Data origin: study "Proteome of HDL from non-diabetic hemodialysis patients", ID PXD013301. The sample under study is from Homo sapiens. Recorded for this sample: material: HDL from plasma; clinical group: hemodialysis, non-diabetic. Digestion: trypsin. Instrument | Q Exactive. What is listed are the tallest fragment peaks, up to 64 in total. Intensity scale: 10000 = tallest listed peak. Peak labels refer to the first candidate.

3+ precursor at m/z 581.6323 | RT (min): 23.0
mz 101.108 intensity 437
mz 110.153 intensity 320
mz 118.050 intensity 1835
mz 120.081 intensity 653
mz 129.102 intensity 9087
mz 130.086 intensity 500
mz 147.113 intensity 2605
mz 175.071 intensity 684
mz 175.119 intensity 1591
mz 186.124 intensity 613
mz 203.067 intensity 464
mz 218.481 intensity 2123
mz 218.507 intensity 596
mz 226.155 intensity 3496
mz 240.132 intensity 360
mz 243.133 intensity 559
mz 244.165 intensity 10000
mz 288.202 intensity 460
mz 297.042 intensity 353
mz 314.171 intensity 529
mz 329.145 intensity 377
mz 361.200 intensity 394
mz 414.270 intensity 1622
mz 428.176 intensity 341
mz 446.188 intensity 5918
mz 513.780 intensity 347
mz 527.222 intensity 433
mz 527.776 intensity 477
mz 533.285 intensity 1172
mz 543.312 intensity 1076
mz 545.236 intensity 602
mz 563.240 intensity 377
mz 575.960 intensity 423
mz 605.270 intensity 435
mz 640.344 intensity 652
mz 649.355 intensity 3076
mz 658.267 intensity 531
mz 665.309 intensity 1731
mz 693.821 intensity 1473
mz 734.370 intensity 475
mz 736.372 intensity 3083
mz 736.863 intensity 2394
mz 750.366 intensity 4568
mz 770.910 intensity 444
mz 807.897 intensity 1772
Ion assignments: no assignments
Call: unidentified